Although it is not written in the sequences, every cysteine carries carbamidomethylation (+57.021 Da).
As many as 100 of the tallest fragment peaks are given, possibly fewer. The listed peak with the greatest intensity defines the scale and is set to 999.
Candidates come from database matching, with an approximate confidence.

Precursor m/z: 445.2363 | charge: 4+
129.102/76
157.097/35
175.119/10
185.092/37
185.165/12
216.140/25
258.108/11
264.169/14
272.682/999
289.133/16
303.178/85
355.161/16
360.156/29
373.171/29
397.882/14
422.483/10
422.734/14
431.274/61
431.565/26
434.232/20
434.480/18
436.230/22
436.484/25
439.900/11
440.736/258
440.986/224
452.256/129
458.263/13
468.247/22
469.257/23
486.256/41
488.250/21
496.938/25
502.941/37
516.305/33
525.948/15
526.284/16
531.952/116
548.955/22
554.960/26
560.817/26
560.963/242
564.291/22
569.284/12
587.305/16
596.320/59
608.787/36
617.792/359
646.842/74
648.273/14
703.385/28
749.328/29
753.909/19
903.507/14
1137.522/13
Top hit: PSSTLTCKPFDLKQR
Reliability: 99%
Molecular formula: C77H128N22O24S; Calculated monoisotopic mass: 1776.9193 Da; Precursor neutral mass: 1776.916 Da; Residues the ladder does not order: P9-D11
Identified fragments:
y(1)	175.119
y(2)	303.178
y(3)	431.274
y(3)++	216.140
y(4)++	272.682
y(7)	903.507
y(7)++	452.256
y(8)++	516.305
y(9)++	596.320
y(9)+++	397.882
y(10)++	646.842
y(10)+++	431.565
y(11)++	703.385
y(11)+++	469.257
y(12)++	753.909
y(12)+++	502.941
y(13)+++	531.952
y(14)+++	560.963
b(2)	185.092
b(4)	373.171
b(5)	486.256
b(6)	587.305
b(11)++	617.792
y(4)-NH3++	264.169
b(4)-H2O	355.161
b(5)-H2O	468.247
b(11)-H2O++	608.787
a(2)	157.097
a(5)	458.263
parent-H2O++++	440.736
internal CK	289.133
internal PFD	360.156
internal KPFD	488.250
parent-H2O++++ isotope	440.986

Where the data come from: Sample conditions: run type: standard. MS/MS fragmentation: HCD. The sample consists of synthetic peptides.